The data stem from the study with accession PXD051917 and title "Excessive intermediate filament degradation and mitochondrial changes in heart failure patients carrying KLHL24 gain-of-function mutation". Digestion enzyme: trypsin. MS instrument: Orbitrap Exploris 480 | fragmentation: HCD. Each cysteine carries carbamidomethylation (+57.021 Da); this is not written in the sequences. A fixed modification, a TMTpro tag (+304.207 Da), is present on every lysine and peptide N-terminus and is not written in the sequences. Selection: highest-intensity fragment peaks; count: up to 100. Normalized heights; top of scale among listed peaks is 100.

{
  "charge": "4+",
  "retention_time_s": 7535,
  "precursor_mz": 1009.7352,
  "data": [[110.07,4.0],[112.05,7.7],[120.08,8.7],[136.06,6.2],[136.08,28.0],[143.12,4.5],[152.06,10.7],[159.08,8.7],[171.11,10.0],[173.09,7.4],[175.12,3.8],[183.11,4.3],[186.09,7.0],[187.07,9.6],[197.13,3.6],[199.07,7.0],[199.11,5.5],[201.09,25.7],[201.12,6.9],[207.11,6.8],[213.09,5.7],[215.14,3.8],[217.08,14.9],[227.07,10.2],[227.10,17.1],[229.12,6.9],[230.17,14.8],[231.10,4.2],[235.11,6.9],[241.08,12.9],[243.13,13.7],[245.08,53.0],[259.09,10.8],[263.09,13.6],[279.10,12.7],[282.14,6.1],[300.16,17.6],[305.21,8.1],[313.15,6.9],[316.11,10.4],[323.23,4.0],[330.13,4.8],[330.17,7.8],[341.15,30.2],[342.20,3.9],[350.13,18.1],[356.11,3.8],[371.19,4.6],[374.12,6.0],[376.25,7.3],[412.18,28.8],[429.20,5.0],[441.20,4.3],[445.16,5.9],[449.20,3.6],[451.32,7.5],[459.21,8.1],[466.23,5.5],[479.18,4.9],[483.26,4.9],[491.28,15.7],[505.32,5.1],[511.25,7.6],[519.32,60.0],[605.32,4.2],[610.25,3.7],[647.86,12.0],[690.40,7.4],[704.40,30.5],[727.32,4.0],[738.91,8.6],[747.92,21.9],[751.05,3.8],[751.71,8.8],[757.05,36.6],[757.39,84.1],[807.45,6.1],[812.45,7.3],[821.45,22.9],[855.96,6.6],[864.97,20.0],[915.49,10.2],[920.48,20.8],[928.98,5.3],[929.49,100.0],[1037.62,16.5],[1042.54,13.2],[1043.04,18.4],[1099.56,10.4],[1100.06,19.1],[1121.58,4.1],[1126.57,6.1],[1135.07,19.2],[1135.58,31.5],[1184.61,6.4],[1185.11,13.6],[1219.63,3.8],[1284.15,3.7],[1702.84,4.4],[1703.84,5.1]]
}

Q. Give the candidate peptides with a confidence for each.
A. ADNKPCLSFSEPENAVSEIEVAEVAYDAEED [99%]

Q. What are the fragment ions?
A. [(120.08, "imm(F)"), (136.08, "imm(Y)"), (143.12, "int AV-CO"), (159.08, "int DA-CO"), (171.11, "int AV"), (173.09, "int AE-CO"), (183.11, "int LS-H2O"), (186.09, "int NA"), (187.07, "int DA"), (199.07, "int SE-H2O"), (199.11, "int EP-CO"), (201.09, "int AE"), (201.12, "int LS"), (207.11, "int SF-CO"), (215.14, "int EI-CO"), (217.08, "int SE"), (227.10, "int EP"), (229.12, "int EV"), (231.10, "int EE-CO"), (235.11, "int SF"), (241.08, "int EE-H2O"), (243.13, "int EI"), (245.08, "y2-H2O"), (259.09, "int EE"), (263.09, "y2"), (279.10, "int YD"), (282.14, "int EVA-H2O"), (300.16, "int EVA"), (305.21, "tag ion"), (316.11, "int DAE"), (330.13, "int AEE"), (330.17, "int SEI"), (341.15, "int PEN"), (342.20, "int IEV"), (350.13, "int AYD"), (371.19, "int AEVA"), (374.12, "y3-H2O"), (376.25, "b1"), (412.18, "int PENA"), (429.20, "int EVAE"), (445.16, "y4-H2O"), (449.20, "int VAYD"), (459.21, "int SEIE"), (479.18, "int YDAE"), (491.28, "b2"), (511.25, "int PENAV"), (519.32, "b4++"), (605.32, "b3"), (647.86, "b6++"), (704.40, "b7++"), (738.91, "b8-H2O++"), (747.92, "b8++"), (812.45, "b9-H2O++"), (821.45, "b9++"), (855.96, "b10-H2O++"), (864.97, "b10++"), (920.48, "b11-H2O++"), (929.49, "b11++"), (1037.62, "b4"), (1042.54, "b13++"), (1043.04, "b13++ isotope"), (1099.56, "b14++"), (1100.06, "b14++ isotope"), (1126.57, "b15-NH3++"), (1135.07, "b15++"), (1135.58, "b15++ isotope"), (1184.61, "b16++"), (1185.11, "b16++ isotope")]

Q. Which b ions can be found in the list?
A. b1, b2, b3, b4, b6, b7, b8, b9, b10, b11, b13, b14, b15 and b16.